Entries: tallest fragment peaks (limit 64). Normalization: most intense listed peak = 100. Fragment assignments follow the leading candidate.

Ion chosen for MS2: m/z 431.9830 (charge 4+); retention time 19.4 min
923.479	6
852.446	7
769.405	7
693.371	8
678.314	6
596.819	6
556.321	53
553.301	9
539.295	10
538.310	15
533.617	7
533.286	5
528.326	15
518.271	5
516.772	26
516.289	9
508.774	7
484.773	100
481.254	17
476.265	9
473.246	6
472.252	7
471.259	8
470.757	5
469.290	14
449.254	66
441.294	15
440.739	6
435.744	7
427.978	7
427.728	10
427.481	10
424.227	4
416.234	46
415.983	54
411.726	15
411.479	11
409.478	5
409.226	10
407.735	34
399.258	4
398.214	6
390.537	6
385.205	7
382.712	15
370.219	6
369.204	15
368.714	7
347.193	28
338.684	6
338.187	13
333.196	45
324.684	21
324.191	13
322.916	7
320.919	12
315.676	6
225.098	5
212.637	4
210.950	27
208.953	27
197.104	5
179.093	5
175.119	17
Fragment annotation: 175.119 is y1 +R, 516.289 is y5, 407.735 is y8++ +GGR(+28.03), 481.254 is y9++ +M(+15.99), 516.772 is y10++ +A, 390.537 is y11+++ +H, 370.219 is b3 +QR(+28.03)G, 469.290 is b4 +V, 556.321 is b5 +S, 347.193 is b6++ +H, 382.712 is b7++ +A, 449.254 is y9-CH4SO++, 484.773 is y10-CH4SO++, 538.310 is b5-H2O, 539.295 is b5-NH3, 338.187 is b6-H2O++, 338.684 is b6-NH3++, 441.294 is a4, 528.326 is a5, 415.983 is prec-CH4SO++++, 427.481 is prec-H2O++++, 427.728 is prec-NH3++++, 416.234 is prec-CH4SO++++ isotope, 427.978 is prec-NH3++++ isotope
Leading candidate: QR(+28.03)GVSHAM(+15.99)GGR(+28.03)GGINR
Estimated confidence: fairly confident, 85%
Alternative assignments: none of these [doubtful, 15%]
PTMs: dimethylation on R2, oxidation on M8 and dimethylation on R11; Calculated monoisotopic mass: 1723.9013 Da; Error: +0.9 ppm; Intensity explained: 61%; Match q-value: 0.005; Protein: Nucleoprotein TPR (TPR, P12270); Position in protein: 2344-2359; Observed mass: 1723.903 Da

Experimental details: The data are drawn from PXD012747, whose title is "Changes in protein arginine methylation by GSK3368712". The sample was sourced from Homo sapiens. Proteolytic enzyme: trypsin. Fragment ions were generated by HCD.